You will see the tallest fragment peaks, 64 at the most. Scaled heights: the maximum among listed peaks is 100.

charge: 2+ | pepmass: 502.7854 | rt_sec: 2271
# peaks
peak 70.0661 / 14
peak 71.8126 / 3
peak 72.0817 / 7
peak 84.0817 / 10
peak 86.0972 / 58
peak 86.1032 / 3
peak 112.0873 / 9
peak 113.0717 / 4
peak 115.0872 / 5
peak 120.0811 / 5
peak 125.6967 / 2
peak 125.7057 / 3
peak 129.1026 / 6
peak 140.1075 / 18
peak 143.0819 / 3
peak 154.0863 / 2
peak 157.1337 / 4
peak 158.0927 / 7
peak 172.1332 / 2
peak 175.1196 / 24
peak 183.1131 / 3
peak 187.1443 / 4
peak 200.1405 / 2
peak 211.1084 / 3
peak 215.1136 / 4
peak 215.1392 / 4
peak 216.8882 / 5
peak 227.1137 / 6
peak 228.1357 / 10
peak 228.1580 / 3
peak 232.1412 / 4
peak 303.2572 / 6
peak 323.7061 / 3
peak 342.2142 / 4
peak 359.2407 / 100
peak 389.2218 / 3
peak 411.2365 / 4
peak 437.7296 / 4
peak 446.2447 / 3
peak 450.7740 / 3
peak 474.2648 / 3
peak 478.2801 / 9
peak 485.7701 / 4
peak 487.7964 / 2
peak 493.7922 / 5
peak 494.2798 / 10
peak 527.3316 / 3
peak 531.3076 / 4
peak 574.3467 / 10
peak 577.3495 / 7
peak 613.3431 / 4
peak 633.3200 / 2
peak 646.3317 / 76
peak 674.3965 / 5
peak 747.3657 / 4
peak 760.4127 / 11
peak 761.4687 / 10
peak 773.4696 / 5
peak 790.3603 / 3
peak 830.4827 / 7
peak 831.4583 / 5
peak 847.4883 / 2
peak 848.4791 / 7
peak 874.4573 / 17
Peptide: INFRDK(+56.03)R (strong)
Chemical formula: C44H73N15O12
Monoisotopic mass: 1003.5563 Da
Matched intensity: 61%
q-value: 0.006
Protein: Serpin H1 (SERPINH1, P50454)
Residues whose order the peaks leave open: F3-R4
Fragment ions: 359.2407 = y2, 646.3317 = b5, 86.0972 = imm L/I, 175.1196 = y1, 874.4573 = y6-NH3, 760.4127 = y5-NH3, 228.1357 = b2, 494.2798 = p-NH3²⁺, 112.0873 = imm R-NH3, 158.0927 = y1-NH3, 120.0811 = imm F, 531.3076 = b4, 437.7296 = y6-NH3²⁺, 342.2142 = y2-NH3, 613.3431 = y4-NH3, 474.2648 = y3, 446.2447 = y6²⁺, 389.2218 = y5²⁺, 211.1084 = b2-NH3, 200.1405 = a2

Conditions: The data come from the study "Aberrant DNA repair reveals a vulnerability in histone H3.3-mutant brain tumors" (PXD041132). The sample derives from Homo sapiens. Recorded for this sample: strain: U2OS; material: cells (histone gel bands from total extract). Protease used: trypsin. Mass spectrometer Q Exactive HF, fragmentation HCD.